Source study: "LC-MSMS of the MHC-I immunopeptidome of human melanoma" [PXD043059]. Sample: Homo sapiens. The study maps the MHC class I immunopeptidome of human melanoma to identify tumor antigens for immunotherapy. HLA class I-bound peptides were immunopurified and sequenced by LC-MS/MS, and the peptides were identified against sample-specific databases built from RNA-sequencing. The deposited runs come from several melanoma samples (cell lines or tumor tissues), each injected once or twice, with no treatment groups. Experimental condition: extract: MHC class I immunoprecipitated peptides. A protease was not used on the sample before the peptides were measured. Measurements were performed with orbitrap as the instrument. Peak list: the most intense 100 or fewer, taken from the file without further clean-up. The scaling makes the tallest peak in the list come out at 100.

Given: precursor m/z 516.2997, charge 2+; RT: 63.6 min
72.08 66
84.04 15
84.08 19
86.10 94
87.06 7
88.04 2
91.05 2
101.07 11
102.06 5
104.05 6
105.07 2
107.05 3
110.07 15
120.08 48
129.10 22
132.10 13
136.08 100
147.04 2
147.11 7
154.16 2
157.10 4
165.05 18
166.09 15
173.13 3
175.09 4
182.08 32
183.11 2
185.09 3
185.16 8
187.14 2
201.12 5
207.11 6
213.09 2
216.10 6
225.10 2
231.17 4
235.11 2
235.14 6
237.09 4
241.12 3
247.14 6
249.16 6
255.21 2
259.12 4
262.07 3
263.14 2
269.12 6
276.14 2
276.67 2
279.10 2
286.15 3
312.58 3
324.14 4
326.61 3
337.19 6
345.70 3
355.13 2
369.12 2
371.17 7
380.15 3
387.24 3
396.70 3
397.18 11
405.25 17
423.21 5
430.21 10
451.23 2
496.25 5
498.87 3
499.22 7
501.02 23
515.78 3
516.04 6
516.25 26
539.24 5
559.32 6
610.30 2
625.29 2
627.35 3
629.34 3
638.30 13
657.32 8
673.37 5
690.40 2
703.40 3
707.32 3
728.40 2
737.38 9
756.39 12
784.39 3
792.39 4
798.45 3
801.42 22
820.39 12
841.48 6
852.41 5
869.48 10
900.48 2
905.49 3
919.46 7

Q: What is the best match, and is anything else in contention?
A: KLYPGNQVL
Chance of being right: 95%

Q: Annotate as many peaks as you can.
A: 72.08 (imm(V)), 84.04 (imm(Q-NH3)), 84.08 (imm(K-NH3)), 86.10 (imm(L/I)), 87.06 (imm(N)), 101.07 (imm(Q)), 132.10 (y1), 136.08 (imm(Y)), 231.17 (y2), 269.12 (PGN internal), 337.19 (b6 2+), 387.24 (b3-H2O), 397.18 (PGNQ internal), 405.25 (b3), 496.25 (PGNQV internal), 559.32 (b5), 627.35 (y6), 673.37 (b6), 784.39 (b7-NH3), 801.42 (b7), 900.48 (b8)

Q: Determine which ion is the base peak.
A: m/z 136.08 is assigned as imm(Y), that is, the immonium ion of tyrosine.

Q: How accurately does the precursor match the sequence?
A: Calc. m/z 516.2978, error +3.6 ppm.

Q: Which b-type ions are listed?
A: b3, b5, b6, b7 and b8.

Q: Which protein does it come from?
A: Nuclear exosome regulator NRDE2 (NRDE2, Q9H7Z3), residues 992 to 1000.